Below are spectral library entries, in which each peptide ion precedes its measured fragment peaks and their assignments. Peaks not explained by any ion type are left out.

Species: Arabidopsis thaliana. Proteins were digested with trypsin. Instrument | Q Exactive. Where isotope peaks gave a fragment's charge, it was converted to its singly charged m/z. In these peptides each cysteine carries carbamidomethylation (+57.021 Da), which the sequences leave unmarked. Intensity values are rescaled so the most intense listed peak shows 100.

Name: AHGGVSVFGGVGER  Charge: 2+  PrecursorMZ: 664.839
{110.071, 32%} (Imm-H)
{120.081, 8%} (Imm-F)
{175.118, 8%} (y1)
{181.109, 14%} (a2)
{187.069, 8%} (GE internal)
{209.103, 50%} (b2)
{266.124, 6%} (b3)
{323.147, 6%} (b4)
{422.215, 5%} (b5)
{721.362, 14%} (y7)
{907.452, 11%} (y9)
{1120.567, 100%} (y12)
{1257.637, 24%} (y13)
Confidence in the match: 99%

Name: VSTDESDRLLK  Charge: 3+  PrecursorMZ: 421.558
{102.055, 15%} (Imm-E)
{129.102, 100%} (y1-H2O)
{130.086, 32%} (y1-NH3)
{147.113, 43%} (y1)
{159.113, 28%} (a2)
{187.108, 17%} (b2)
{488.258, 19%} (y8++)
{731.441, 22%} (y6)
{860.480, 28%} (y7)
{975.504, 44%} (y8)
{1076.559, 33%} (y9)
{1163.587, 89%} (y10)
Confidence in the match: 99%